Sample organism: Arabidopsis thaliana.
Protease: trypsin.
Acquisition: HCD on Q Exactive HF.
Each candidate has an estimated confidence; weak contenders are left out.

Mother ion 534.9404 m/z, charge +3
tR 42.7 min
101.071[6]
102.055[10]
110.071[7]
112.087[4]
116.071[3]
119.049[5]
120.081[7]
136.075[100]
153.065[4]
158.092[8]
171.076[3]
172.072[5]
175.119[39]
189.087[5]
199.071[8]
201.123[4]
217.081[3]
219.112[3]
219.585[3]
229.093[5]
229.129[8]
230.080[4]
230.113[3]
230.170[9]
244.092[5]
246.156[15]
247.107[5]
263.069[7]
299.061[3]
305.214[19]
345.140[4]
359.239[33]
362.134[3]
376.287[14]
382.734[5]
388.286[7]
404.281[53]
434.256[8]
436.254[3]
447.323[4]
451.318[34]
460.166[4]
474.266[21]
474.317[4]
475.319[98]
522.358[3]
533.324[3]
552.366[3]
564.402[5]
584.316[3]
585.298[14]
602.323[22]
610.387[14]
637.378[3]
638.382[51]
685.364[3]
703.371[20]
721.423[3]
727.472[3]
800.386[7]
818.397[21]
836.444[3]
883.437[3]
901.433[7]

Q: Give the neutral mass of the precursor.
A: 1601.799 Da, obtained as 3 × (m/z − 1.00728).

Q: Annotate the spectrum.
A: y1 +R 175.119, y2 +A 246.156, y3 +I 359.239, y4 +D 474.266, y5 +Q 602.323, y6 +T 703.371, y7 +D 818.397, b1 +(tmtpro)-V 404.281, b2 +A 475.319, b3 +Y 638.382, y1-NH3 158.092, y2-NH3 229.129, y5-H2O 584.316, y5-NH3 585.298, y6-H2O 685.364, y7-H2O 800.386, y8-CH4SO 901.433, b4-CH4SO 721.423, b5-CH4SO 836.444, a1 376.287, a2 447.323, a3 610.387, int DT-CO 189.087, int DT-H2O 199.071, int DT 217.081, int TQ 230.113, int QD 244.092, int M(ox)D 263.069, int DTQ 345.140, int DTQD 460.166, imm(Q) 101.071, imm(R-NH3) 112.087, imm(Y) 136.075, intact tag 305.214

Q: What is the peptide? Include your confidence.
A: (tmtpro)-VAYM(ox)DTQDIAR
How sure: 99%

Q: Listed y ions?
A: y1, y2, y3, y4, y5, y6 and y7.